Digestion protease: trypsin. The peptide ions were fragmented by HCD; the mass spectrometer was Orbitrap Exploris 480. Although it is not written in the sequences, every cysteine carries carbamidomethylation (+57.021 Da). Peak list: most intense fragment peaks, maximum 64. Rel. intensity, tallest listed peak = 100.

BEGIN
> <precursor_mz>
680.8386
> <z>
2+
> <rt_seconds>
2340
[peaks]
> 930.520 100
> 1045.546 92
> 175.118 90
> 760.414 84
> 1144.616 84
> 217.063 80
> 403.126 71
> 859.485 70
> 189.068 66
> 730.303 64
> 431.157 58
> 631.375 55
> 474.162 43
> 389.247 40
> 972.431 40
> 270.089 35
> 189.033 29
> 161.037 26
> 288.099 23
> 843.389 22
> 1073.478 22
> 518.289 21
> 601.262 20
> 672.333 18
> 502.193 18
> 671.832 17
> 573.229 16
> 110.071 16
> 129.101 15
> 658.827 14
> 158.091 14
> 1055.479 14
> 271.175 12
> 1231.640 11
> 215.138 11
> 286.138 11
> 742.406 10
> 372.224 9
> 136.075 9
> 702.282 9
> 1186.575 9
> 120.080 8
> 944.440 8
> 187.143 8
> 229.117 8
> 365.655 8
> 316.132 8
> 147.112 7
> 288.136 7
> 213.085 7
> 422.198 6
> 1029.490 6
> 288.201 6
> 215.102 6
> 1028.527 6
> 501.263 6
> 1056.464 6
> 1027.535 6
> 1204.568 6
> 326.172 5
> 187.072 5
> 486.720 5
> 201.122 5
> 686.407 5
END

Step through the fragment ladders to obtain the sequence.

Converting the precursor at m/z 680.8386 (2+) to neutral mass gives 1359.663 Da.

y ladder as read from the C-terminus, with water plus a proton (19.018) as the base:
y1 175.118: +156.100 = R
y2 288.201: +113.083 = L/I
y3 389.247: +101.046 = T
y4 518.289: +129.042 = E
y5 631.375: +113.086 = L/I
y6 760.414: +129.039 = E
y7 859.485: +99.071 = V
y8 930.520: +71.035 = A
y9 1045.546: +115.026 = D
y10 1144.616: +99.070 = V
What is left from the last y ion to MH+: 216.05 = an open gap

b ions: N-terminus first, starting mass one proton (1.007):
b2 217.063: +216.056 = tentatively D + T, or E + S, order unknown
b3 316.132: +99.069 = V
b4 431.157: +115.025 = D
b5 502.193: +71.036 = A
b6 601.262: +99.069 = V
b7 730.303: +129.041 = E
b8 843.389: +113.086 = L/I
b9 972.431: +129.042 = E
b10 1073.478: +101.047 = T
From the final b ion to the full peptide (MH+, water subtracted): 269.18 = tentatively L/I + R, order unknown

Combined: [216.056]VDAVELETLR. These steps give only the mass of each gap. L is written for L/I.

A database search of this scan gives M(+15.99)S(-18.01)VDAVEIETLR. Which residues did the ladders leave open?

The gap of 216.056 is M(+15.99)S(-18.01), calculated 216.057.
Total: 1359.670 Da calculated, 1359.663 Da from the precursor.

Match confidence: very likely, 90%
Annotation:
mz,ion
158.091,y1-17
175.118,y1
187.072,DA internal
187.143,TL-28 internal
189.068,a2
201.122,VE-28 internal
215.102,VD internal
215.138,TL internal
217.063,b2
229.117,VE internal
271.175,y2-17
286.138,VDA internal
288.136,a3
288.201,y2
316.132,b3
372.224,y3-17
389.247,y3
431.157,b4
501.263,y4-17
502.193,b5
518.289,y4
601.262,b6
631.375,y5
671.832,precursor-18^2
672.333,precursor-17^2
730.303,b7
742.406,y6-18
760.414,y6
843.389,b8
859.485,y7
930.520,y8
944.440,a9
972.431,b9
1027.535,y9-18
1028.527,y9-17
1045.546,y9
1073.478,b10
1144.616,y10